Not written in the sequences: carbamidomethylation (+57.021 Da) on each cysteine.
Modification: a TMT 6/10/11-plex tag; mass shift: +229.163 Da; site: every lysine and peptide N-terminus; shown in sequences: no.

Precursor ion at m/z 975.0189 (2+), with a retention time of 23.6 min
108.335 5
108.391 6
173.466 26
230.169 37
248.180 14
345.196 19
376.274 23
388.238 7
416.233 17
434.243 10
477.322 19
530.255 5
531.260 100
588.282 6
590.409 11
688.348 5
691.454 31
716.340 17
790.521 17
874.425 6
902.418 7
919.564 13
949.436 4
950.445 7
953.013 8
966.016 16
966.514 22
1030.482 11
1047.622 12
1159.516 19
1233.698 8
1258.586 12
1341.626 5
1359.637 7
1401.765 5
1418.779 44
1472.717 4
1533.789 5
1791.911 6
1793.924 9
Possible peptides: {"DAN[Deamidated]GQWQEVTLTK": "99%"}
Modified residues: deamidation on N3
Elemental formula: C80[13C]8H139N19[15N]2O28
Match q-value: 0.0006
Precursor neutral mass: 1948.023 Da
Order taken from the database: none
Fragment annotation: whole tag 230.17, b1 345.20, y1 376.27, a2 388.24, b2 416.23, y2 477.32, b3 531.26, b4 588.28, y3 590.41, a5 688.35, y4 691.45, b5 716.34, y5 790.52, a6 874.43, b6 902.42, y6 919.56, precursor-H2O(2+) 966.02, precursor-NH3(2+) 966.51, b7 1030.48, y7 1047.62, b8 1159.52, y8 1233.70, b9 1258.59, b10-H2O 1341.63, b10 1359.64, y10-NH3 1401.77, y10 1418.78, b11 1472.72

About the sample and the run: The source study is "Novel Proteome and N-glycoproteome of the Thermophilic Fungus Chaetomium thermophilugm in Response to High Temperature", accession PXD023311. The sample was taken from Thermochaetoides thermophila. Experimental condition: strain: CGMCC 3.17990; material: mycelium; medium: CCM medium; time: 3 days growth; temperature: 30, 50 and 55 °C mixed in one TMT set; fraction: 10. The digestion used trypsin. Run on Q Exactive Plus, fragmented with HCD.